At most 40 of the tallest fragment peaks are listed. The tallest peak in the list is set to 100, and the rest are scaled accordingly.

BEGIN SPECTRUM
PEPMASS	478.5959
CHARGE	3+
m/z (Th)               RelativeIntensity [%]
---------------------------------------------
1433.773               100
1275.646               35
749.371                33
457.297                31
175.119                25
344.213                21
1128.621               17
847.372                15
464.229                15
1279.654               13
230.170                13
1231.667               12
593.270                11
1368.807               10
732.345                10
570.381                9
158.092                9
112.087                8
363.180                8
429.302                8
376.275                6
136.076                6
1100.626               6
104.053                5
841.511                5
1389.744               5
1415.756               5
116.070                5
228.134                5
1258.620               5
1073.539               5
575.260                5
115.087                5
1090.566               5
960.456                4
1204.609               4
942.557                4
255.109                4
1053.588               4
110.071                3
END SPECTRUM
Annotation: y1 175.119, y3 363.180, y4 464.229, y5 593.270, y6 749.371, y9 1090.566, b1 344.213, b2 457.297, b3 570.381, b5 841.511, b8 1128.621, y1-NH3 158.092, y5-H2O 575.260, y6-NH3 732.345, y7-NH3 847.372, y8-NH3 960.456, y9-NH3 1073.539, b7-H2O 1053.588, a2 429.302, a8 1100.626, prec 1433.773, immonium M 104.053, immonium R-NH3 112.087, cleaved tag 230.170
Match: [+229.1629]-NLIDRETGMR
Probability correct: 99%
PTMs: a TMT 6/10/11-plex tag on the N-terminus; Chemical formula: C56[13C]4H105N18[15N]O19S; Calculated monoisotopic mass: 1432.7659 Da; Mass error: -0.0 ppm; Share of listed intensity explained: 74%; Bonds covered: 9 of 9; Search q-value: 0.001; Protein: Desmoplakin (DSP, P15924); Residues: 2114-2123; Measured neutral mass: 1432.766 Da; Residues whose order the peaks leave open: none

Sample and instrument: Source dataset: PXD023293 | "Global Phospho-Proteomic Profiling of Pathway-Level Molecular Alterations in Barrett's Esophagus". The sample was prepared from Homo sapiens. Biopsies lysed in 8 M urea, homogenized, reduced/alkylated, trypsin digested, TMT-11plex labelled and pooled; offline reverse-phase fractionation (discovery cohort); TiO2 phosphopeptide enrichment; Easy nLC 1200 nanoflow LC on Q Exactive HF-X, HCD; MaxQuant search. Sample details: material: esophageal biopsy; multiplexed: Barrett's esophagus, paired adjacent normal and non-Barrett's control biopsies. Protein cleavage by trypsin. MS used: Q Exactive HF-X. Note that fragments of known charge are reported as if singly charged.